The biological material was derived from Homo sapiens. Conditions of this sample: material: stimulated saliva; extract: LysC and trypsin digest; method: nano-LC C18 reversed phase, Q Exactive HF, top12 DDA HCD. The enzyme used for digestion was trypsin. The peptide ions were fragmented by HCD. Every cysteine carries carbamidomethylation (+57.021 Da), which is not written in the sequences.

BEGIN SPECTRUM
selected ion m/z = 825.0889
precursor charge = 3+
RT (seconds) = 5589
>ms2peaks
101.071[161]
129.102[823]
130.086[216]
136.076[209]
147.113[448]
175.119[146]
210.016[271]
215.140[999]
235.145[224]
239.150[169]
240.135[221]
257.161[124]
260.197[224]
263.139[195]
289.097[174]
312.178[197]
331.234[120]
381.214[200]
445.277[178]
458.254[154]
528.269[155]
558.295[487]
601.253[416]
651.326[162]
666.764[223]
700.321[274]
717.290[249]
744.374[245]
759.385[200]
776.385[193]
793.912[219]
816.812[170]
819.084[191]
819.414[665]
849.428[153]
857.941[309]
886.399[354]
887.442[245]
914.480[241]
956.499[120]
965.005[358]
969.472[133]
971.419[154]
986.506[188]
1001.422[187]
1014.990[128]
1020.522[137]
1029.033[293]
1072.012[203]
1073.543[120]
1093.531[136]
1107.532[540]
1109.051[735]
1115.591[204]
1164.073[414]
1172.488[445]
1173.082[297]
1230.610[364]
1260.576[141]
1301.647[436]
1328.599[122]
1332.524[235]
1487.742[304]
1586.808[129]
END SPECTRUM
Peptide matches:
- KQCQTLQVSVADAEQRGENALK [near certain, 99%]
Formula: C101H173N33O37S; Calculated monoisotopic mass: 2472.2391 Da; Neutral mass: 2472.245 Da; Stretches of unproven order: A13-E14, Q15-E18
Ions assigned: 147.113 y1 | 260.197 y2 | 331.234 y3 | 445.277 y4 | 458.254 y8²⁺ | 1115.591 y10 | 558.295 y10²⁺ | 1230.610 y11 | 1301.647 y12 | 651.326 y12²⁺ | 1487.742 y14 | 744.374 y14²⁺ | 1586.808 y15 | 793.912 y15²⁺ | 857.941 y16²⁺ | 914.480 y17²⁺ | 965.005 y18²⁺ | 1029.033 y19²⁺ | 1109.051 y20²⁺ | 1173.082 y21²⁺ | 257.161 b2 | 759.385 b6 | 887.442 b7 | 986.506 b8 | 1073.543 b9 | 1014.990 b18²⁺ | 1072.012 b19²⁺ | 1107.532 b20²⁺ | 1164.073 b21²⁺ | 129.102 y1-H2O | 130.086 y1-NH3 | 849.428 y16-NH3²⁺ | 956.499 y18-NH3²⁺ | 1020.522 y19-NH3²⁺ | 239.150 b2-H2O | 240.135 b2-NH3 | 528.269 b9-H2O²⁺ | 819.084 parent-H2O³⁺ | 819.414 parent-NH3³⁺ | 215.140 internal-TL | 289.097 internal-QC | 101.071 Q immonium